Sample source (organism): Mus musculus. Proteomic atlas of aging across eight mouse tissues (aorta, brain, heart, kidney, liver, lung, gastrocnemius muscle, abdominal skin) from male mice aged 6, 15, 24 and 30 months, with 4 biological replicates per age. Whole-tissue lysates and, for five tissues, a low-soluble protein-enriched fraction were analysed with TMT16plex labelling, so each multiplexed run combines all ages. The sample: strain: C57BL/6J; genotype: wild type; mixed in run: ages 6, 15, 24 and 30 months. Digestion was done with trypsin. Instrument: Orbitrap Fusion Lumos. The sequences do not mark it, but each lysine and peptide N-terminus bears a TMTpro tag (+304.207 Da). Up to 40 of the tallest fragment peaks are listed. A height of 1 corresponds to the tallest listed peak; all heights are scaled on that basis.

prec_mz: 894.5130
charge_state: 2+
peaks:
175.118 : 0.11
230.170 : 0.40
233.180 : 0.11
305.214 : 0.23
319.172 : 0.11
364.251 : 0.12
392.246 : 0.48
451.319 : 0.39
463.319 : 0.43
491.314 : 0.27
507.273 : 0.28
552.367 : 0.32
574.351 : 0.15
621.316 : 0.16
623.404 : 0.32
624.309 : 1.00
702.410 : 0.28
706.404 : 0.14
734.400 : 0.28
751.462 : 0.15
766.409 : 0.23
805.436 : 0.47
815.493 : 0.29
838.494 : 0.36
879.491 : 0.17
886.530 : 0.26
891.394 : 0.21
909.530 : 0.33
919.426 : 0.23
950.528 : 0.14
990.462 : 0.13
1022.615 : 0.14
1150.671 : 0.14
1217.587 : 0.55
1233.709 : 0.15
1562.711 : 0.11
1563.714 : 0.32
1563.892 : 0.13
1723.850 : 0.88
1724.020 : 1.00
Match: SVM(ox)GALASQATK
Probability: 99%
Alternatives: none
Molecular formula: C64[13C]14H136N16[15N]4O24S
Calculated mass: 1787.0108 Da
Precursor mass error: +0.4 ppm
Intensity explained: 45%
Precursor neutral mass: 1787.011 Da
Order not shown by the fragments: G4-A5
Ions assigned: 451.319 y1 +K | 552.367 y2 +T | 623.404 y3 +A | 751.462 y4 +Q | 838.494 y5 +S | 909.530 y6 +A | 1022.615 y7 +L | 1150.671 y9 +GA | 392.246 b1 +S | 491.314 b2 +V | 766.409 b5 +M(ox)GA | 879.491 b6 +L | 950.528 b7 +A | 1233.709 y10-CH4SO | 574.351 b3-CH4SO | 702.410 b5-CH4SO | 815.493 b6-CH4SO | 886.530 b7-CH4SO | 364.251 a1 | 463.319 a2 | 305.214 whole tag